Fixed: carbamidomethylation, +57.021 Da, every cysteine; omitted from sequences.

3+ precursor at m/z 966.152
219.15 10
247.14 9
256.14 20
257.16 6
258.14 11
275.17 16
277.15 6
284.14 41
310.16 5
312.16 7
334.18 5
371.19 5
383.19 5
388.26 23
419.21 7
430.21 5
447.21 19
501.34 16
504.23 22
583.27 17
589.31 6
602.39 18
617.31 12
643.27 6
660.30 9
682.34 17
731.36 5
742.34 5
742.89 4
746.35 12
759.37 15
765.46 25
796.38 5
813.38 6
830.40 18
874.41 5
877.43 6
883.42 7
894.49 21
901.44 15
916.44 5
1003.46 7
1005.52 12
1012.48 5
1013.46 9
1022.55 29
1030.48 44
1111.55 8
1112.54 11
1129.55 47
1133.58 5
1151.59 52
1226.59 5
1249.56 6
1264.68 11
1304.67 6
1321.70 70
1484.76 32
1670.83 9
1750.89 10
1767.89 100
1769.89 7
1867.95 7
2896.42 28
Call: VFSNPDVAAEVPWYGIEQEYTLLQK, probability 99%
Monoisotopic mass: 2895.4331 Da | Intensity explained: 82% | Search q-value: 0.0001
Marked peaks: 1767.89: y14 | 1321.70: y11 | 1151.59: y9 | 1129.55: b11 | 1030.48: b10 | 284.14: int(PW) | 1484.76: y12 | 1022.55: y8 | 765.46: y6 | 388.26: y3 | 504.23: int(PWYG) | 894.49: y7 | 256.14: int(PW-CO) | 602.39: y5 | 830.40: b8 | 583.27: int(PDVAAE) | 501.34: y4 | 275.17: y2 | 901.44: b9 | 759.37: b7 | 1005.52: y8-NH3 | 617.31: int(PWYGI) | 746.35: int(PWYGIE) | 1264.68: y10 | 258.14: y2-NH3 | 219.15: a2 | 1013.46: b10-NH3 | 1670.83: y13 | 247.14: b2 | 660.30: b6 | 1111.55: b11-H2O | 312.16: int(PDV) | 1304.67: y11-NH3 | 643.27: b6-NH3 | 813.38: b8-NH3 | 1012.48: b10-H2O | 742.34: b7-NH3 | 1226.59: b12 | 383.19: int(PDVA) | 1133.58: y9-H2O | 430.21: b4-H2O | 334.18: b3 | 742.89: y12(2+)

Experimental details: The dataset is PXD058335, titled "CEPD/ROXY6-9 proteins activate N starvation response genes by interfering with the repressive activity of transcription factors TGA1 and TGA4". This one is from Arabidopsis thaliana. Conditions of this sample: strain: Col-0; material: root; treatment: biotin 150 µM, 1 h; extract: streptavidin pull-down of biotinylated proteins. The proteins had been digested by trypsin. Data were collected on Q Exactive HF. Where isotope peaks gave a fragment's charge, it was converted to its singly charged m/z.